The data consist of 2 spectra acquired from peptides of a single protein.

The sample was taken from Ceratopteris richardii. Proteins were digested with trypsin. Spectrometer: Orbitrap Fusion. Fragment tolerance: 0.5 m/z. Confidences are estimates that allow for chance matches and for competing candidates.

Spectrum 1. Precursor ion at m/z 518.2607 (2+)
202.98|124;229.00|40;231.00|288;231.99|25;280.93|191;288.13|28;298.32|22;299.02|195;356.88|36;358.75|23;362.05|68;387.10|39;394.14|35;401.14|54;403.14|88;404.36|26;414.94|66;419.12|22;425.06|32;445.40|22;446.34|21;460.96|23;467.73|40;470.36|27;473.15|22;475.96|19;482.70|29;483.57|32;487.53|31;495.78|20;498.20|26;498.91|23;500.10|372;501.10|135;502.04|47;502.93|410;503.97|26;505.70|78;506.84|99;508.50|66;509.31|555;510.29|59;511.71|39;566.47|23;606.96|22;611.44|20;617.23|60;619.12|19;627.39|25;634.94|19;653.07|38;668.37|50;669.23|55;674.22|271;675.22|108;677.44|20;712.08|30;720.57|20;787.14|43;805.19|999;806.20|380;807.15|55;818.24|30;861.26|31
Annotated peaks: 202.98 is a2; 231.00 is b2; 288.13 is y2; 362.05 is b3; 401.14 is y3; 403.14 is y7^2+; 419.12 is b4; 498.20 is y4-H2O; 509.31 is parent-H2O^2+; 674.22 is y6; 675.22 is y6 M+1; 805.19 is y7; 806.20 is y7 M+1; 861.26 is b8
Best candidate: TEMGTDLLR (confidence 0.99)

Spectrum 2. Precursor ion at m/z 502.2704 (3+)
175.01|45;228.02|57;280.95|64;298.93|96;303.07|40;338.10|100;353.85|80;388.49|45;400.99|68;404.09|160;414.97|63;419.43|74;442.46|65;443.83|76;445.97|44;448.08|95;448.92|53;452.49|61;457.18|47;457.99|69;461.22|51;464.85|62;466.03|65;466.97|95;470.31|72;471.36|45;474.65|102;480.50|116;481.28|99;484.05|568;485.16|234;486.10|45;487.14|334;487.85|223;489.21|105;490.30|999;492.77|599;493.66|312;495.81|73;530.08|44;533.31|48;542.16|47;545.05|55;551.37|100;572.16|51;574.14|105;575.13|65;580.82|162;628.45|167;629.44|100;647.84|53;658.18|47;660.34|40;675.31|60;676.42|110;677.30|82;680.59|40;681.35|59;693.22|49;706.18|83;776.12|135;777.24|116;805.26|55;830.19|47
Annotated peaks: 175.01 is y1; 303.07 is y2; 338.10 is y6^2+; 404.09 is y3; 452.49 is y8^2+; 492.77 is b11-H2O^2+; 551.37 is b12^2+; 574.14 is y5; 580.82 is y11^2+; 628.45 is y12-H2O^2+; 675.31 is y6
Best candidate: GSSLTVGEVTAVTQR (confidence 0.99)

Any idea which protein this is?
Phenylalanine ammonia-lyase (KP509_35G045000, A0A8T2QGH7).

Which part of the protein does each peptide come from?
GSSLTVGEVTAVTQR (76-90), TEMGTDLLR (680-688).

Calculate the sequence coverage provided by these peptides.
The covered part amounts to 24 of 767 residues (3%).